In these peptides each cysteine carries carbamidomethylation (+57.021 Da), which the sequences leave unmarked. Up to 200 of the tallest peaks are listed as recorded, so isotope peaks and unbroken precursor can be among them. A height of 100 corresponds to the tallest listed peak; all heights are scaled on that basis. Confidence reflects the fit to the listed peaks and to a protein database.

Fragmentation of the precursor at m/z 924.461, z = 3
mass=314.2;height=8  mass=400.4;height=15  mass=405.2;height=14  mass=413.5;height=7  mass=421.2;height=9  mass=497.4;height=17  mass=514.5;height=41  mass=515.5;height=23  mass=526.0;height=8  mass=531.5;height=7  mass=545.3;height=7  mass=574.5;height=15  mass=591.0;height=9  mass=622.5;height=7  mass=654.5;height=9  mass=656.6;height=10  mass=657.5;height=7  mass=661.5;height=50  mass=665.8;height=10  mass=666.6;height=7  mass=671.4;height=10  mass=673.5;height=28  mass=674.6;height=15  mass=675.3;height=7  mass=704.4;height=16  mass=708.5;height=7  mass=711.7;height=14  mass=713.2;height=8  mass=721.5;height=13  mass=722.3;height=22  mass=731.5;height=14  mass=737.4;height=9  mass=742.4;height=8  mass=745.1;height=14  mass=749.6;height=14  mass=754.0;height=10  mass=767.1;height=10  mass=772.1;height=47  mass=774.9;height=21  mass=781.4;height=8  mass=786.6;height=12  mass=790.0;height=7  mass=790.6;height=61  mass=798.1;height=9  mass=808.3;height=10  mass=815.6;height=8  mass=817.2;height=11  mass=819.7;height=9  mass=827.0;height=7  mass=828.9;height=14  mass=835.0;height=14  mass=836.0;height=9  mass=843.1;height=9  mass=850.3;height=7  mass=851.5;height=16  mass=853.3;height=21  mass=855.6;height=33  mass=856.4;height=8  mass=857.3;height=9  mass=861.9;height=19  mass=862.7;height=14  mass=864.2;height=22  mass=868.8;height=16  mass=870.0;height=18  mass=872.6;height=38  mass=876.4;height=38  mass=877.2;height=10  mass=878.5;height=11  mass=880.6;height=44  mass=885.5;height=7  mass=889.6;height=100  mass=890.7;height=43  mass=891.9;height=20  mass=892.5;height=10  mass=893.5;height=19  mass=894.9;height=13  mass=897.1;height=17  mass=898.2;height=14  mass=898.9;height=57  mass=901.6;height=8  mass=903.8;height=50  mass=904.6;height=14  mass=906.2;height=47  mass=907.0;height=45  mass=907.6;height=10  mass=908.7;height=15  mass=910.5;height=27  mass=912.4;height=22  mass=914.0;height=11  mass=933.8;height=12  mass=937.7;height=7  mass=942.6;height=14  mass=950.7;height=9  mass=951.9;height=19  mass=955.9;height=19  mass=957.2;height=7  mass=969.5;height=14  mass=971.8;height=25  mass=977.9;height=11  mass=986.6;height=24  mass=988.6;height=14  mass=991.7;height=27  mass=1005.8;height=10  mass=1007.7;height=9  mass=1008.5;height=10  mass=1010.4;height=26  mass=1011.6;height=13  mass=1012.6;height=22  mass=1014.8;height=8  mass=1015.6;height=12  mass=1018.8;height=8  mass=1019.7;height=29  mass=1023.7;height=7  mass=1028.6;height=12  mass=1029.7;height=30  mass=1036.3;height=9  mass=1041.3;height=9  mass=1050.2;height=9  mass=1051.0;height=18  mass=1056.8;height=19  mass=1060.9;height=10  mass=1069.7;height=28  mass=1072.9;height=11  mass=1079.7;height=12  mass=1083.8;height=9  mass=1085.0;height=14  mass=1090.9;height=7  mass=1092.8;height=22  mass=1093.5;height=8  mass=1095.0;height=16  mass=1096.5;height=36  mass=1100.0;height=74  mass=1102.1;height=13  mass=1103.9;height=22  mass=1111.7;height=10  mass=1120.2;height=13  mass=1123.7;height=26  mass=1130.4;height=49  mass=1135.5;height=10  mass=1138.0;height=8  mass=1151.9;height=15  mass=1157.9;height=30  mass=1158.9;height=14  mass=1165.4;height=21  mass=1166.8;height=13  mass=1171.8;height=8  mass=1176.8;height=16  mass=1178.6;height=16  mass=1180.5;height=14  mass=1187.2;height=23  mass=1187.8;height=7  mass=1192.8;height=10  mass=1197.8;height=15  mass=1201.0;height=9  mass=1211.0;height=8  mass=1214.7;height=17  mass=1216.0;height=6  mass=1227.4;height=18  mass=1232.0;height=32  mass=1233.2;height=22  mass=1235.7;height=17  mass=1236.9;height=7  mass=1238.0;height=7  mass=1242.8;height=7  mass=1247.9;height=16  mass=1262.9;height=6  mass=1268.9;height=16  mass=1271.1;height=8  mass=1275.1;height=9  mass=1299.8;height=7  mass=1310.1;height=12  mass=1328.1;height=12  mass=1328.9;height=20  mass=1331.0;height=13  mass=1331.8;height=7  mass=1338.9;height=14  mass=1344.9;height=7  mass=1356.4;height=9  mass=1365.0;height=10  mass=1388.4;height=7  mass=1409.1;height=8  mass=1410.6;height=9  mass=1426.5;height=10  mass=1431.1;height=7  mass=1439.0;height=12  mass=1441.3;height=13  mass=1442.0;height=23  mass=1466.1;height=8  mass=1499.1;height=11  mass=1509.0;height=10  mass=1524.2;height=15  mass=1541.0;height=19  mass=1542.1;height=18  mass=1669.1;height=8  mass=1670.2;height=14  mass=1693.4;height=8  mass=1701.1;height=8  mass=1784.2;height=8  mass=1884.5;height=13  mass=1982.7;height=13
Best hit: DVMDIVQNLEGNIVGADVVEFNPQR
Estimated confidence: confident, 99%
Modified residues: none
Chemical formula: C119H191N33O41S
Monoisotopic mass: 2770.3596 Da
Share of listed intensity explained: 21%
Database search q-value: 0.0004
Stretches of unproven order: D1-I5, Q7-L9, N12-I13, G15-A16, D17-V18, P23-R25
Ion assignments: 400.4 is y3 +PQR | 514.5 is y4 +N | 661.5 is y5 +F | 790.6 is y6 +E | 889.6 is y7 +V | 1232.0 is y11 | 1331.0 is y12 +V | 808.3 is y15^2 +GNI | 872.6 is y16^2 +E | 1050.2 is y19^2 +QNL | 1100.0 is y20^2 +V | 574.5 is b5 | 673.5 is b6 +V | 1028.6 is b9 +QNL | 1214.7 is b11 +EG | 1541.0 is b14 +NIV | 1669.1 is b16 +GA | 991.7 is b19^2 +DVV | 1090.9 is y20-18^2 | 1197.8 is b11-17 | 1328.9 is b12 or y24^2 | 674.6 is b6 iso1 | 890.7 is y7 iso1 | 1331.8 is y12 iso1 | 1542.1 is b14 iso1

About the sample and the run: Material from Selaginella moellendorffii was analysed. Native extract in Tris/NaCl/NP40 buffer; SEC or triple-column ion exchange (PolyWax, PolyWax, PolyCAT) HPLC fractionation; SP3 or ultrafiltration buffer exchange, reduction/alkylation, trypsin digest, C18 desalting; 75 min data-dependent LC-MS/MS on Orbitrap Fusion/Lumos. Conditions of this sample: run type: fraction series; material: green tissue; extract: native protein extract, size exclusion chromatography; fraction: SEC fraction 33. The peptides result from digestion with trypsin. Which instrument? Orbitrap Fusion Lumos. Expect fragment mass errors of up to 0.5 m/z.